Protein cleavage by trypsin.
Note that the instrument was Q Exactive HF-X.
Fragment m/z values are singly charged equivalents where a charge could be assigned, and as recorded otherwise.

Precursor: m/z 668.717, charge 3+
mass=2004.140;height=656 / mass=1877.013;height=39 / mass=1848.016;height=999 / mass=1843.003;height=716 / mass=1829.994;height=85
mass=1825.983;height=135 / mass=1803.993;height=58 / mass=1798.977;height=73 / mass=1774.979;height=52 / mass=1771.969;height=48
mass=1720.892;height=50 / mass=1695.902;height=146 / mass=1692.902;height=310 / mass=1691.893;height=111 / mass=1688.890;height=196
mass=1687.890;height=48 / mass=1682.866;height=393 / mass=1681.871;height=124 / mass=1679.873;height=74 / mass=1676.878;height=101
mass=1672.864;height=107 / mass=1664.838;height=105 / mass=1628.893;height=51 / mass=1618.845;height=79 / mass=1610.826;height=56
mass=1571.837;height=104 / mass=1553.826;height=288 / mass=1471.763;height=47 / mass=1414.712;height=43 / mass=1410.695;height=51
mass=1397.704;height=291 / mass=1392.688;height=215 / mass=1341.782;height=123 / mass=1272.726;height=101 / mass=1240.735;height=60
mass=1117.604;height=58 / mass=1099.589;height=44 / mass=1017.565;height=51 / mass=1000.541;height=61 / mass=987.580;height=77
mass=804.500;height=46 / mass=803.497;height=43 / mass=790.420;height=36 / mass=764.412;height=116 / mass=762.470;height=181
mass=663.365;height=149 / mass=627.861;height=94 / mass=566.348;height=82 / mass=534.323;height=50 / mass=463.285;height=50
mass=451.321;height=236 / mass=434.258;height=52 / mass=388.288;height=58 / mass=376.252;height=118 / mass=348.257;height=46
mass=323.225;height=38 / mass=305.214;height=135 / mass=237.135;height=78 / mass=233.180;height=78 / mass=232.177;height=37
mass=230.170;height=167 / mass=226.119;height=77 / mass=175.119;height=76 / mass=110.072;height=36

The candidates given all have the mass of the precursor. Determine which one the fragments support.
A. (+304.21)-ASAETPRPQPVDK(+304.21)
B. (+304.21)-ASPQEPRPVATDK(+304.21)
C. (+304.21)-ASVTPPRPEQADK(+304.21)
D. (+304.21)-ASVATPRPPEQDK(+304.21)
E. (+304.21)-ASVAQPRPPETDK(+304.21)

A
Series b and y, matched ions: 14 for A, 6 for B, 6 for C, 8 for D and 6 for E.

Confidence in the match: 99%
Interpreted peaks: tag ion at 305.214, a1 at 348.257, b1 at 376.252, y1 at 451.321, b2 at 463.285, b3 at 534.323, y2 at 566.348, b4 at 663.365, y4 at 762.470, b5 at 764.412, y6 at 987.580, b7-17 at 1000.541, b7 at 1017.565, y8 at 1240.735, y9 at 1341.782, b12 at 1553.826, y12 at 1628.893, p at 2004.140